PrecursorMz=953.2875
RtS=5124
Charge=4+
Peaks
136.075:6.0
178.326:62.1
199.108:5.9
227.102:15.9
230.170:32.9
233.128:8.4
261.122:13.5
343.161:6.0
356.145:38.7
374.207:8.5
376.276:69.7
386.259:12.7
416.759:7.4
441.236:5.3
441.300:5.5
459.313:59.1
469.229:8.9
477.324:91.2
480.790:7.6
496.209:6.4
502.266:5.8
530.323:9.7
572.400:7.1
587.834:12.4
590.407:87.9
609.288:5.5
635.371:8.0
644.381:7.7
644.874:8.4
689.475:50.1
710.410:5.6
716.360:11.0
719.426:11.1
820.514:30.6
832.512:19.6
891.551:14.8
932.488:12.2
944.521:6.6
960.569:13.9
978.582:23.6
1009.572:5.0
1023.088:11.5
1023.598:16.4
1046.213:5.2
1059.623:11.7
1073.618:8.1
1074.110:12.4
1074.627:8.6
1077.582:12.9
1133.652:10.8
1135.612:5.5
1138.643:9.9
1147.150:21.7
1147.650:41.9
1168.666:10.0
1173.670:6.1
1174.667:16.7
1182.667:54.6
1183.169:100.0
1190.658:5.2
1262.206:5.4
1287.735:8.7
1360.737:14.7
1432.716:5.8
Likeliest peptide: TK[TMT6plex]PYIQVDIGGGQTK[TMT6plex]TFAPEEISAMVLTK[TMT6plex]
Probability: 99%
Not ruled out: none close
PTMs: a TMT 6/10/11-plex tag on K2, a TMT 6/10/11-plex tag on K15 and a TMT 6/10/11-plex tag on K29; Calculated monoisotopic mass: 3809.1257 Da; Error: -1.3 ppm; Intensity explained: 81%
Peak identities: Imm-Y = 136.075; int. PE-CO = 199.108; int. PE = 227.102; whole tag = 230.170; int. PY-CO = 233.128; int. PY = 261.122; int. QVD = 343.161; int. PEE = 356.145; int. PYI = 374.207; y1 = 376.276; b5++ = 416.759; b2-H2O = 441.300; b2 = 459.313; int. PEEI = 469.229; y2 = 477.324; b6++ = 480.790; int. PYIQ = 502.266; b7++ = 530.323; y3-H2O = 572.400; b8++ = 587.834; y3 = 590.407; b9-H2O++ = 635.371; b9++ = 644.381; y4 = 689.475; int. PYIQVD = 716.360; b4 = 719.426; y5 = 820.514; b5 = 832.512; y6 = 891.551; b6 = 960.569; y7 = 978.582; b15++ = 1023.088; b15++ iso1 = 1023.598; b16++ = 1073.618; b17-NH3++ = 1138.643; b17++ = 1147.150; b17++ iso1 = 1147.650; b18-H2O++ = 1173.670; b8 = 1174.667; b18++ = 1182.667; b18++ iso1 = 1183.169; y20++ = 1262.206; b9 = 1287.735

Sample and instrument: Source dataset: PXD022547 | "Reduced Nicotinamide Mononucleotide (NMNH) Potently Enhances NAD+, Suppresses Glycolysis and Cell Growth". Material from Homo sapiens was analysed. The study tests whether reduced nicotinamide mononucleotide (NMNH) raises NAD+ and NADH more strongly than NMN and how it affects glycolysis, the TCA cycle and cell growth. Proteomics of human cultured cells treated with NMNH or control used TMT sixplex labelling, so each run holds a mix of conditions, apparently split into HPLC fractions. Proteins were proteolysed with trypsin. Instrument: Orbitrap Fusion Lumos; fragmentation: HCD.